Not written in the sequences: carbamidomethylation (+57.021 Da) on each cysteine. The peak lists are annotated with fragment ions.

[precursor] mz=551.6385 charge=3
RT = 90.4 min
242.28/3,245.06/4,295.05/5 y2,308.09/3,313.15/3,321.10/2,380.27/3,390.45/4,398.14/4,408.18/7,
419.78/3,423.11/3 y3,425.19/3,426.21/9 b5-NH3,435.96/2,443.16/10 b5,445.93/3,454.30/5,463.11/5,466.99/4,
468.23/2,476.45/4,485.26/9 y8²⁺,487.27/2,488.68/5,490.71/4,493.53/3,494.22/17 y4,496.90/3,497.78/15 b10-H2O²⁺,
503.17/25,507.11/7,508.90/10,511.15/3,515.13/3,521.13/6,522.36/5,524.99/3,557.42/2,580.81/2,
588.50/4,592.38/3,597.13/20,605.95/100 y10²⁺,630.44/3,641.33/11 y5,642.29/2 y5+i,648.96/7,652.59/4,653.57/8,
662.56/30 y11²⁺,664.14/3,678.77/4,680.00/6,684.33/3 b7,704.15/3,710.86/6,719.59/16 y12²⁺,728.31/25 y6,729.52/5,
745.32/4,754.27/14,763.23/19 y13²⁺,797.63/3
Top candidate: GASNLLKLQSFAKFE (confident, 99%)
PTMs: none
Share of listed intensity explained: 53%
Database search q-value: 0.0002
Protein: Nucleolar protein 58 (nop58, Q9P7S7)
Residues: 36-50
Species: Schizosaccharomyces pombe
Observed mass: 1651.894 Da

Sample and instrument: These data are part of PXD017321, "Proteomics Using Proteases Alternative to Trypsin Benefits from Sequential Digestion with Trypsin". Species of origin: Schizosaccharomyces pombe OY26. Recorded for this sample: strain: oy26; material: whole cell lysate; extract: in-gel digest with GluC. Proteolysis: Glu-C. Mass spectrometer LTQ Orbitrap Elite, fragmentation CID. Fragment m/z values are accurate only to about 0.5.